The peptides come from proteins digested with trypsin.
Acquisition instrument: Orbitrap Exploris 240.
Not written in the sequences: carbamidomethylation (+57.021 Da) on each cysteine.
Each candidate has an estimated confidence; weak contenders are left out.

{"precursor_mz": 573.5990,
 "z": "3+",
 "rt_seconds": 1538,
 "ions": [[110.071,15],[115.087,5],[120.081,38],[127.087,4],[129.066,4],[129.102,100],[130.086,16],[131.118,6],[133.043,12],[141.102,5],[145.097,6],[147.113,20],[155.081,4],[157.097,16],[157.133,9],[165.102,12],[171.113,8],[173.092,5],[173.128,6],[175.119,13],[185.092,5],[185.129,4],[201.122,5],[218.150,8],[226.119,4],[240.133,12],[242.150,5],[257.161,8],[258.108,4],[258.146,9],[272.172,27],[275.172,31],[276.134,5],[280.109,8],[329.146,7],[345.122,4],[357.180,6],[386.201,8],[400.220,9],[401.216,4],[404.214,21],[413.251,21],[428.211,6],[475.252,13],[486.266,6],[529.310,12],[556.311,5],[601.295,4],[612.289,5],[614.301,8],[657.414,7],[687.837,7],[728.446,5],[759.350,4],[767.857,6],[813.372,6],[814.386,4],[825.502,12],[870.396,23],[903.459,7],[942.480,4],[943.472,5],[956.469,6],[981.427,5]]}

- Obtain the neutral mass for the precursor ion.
  1717.775 Da, obtained as 3 × (m/z − 1.00728).

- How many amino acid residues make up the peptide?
  Its length is 15 residues.

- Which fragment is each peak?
  175.119 → y1 +R
272.172 → y2 +P
401.216 → y3 +E
529.310 → y4 +K
657.414 → y5 +K
728.446 → y6 +A
825.502 → y7 +P
413.251 → y7^2+
614.301 → y11^2+
687.837 → y12^2+ +F
767.857 → y13^2+ +C
185.092 → b2 +SP
345.122 → b3 +C
759.350 → y13-17^2+
157.097 → a2
120.081 → imm. F
133.043 → imm. C(cam)

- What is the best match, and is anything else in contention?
  * SPCFGDDDPAKKEPR	99%